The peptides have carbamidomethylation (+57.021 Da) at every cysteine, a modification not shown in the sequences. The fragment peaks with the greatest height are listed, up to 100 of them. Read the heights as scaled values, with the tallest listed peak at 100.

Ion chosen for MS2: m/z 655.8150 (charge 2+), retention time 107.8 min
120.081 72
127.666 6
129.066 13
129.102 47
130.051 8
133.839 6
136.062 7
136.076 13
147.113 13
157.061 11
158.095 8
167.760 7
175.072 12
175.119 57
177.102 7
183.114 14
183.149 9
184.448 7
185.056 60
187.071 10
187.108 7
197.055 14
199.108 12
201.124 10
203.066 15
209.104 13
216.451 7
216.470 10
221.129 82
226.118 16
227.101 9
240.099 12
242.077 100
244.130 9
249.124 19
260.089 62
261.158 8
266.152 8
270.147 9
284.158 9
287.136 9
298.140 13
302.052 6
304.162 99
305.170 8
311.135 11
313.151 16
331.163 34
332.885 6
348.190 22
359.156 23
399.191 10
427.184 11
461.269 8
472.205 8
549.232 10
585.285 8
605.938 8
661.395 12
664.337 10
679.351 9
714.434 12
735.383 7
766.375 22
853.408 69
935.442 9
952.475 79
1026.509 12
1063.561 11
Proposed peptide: DSGVVSSLFDER
ID confidence: 0.99
PTMs: none | Elemental formula: C55H87N15O22 | Theoretical neutral mass: 1309.6150 Da | Mass error: +0.3 ppm | Backbone bonds with an ion: 8 of 11 | Source protein: Phosphoenolpyruvate synthase (ppsA, B4EX56) | Measured neutral mass: 1309.615 Da | Stretches of unproven order: D1-S2, L8-D10
Matched peaks: 120.081 = imm. F, 158.095 = y1-NH3, 175.072 = a2, 175.119 = y1, 183.114 = int SL-H2O, 185.056 = b2-H2O, 187.108 = int VS, 201.124 = int SL, 203.066 = b2, 226.118 = int SGV-H2O, 242.077 = b3-H2O, 244.130 = int SGV, 260.089 = b3, 287.136 = y2-NH3, 304.162 = y2, 331.163 = a4, 359.156 = b4, 549.232 = y4-NH3, 679.351 = y5, 766.375 = y6, 853.408 = y7, 935.442 = y8-NH3, 952.475 = y8
Likely co-fragmented peptide: TFSSDISLISGGK/2 at m/z 656.34, with 147.113 = y1, 249.124 = b2, 261.158 = y3, 348.190 = y4, 461.269 = y5, 1063.561 = y11

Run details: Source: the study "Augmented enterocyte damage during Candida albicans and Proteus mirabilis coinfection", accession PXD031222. The study's record names Candida albicans and Proteus mirabilis HI4320. Sample details: strain: HI4320; medium: KBM cell culture medium; treatment: none (unconditioned medium); time: 5 h. enzyme=trypsin. Recorded on Q Exactive HF.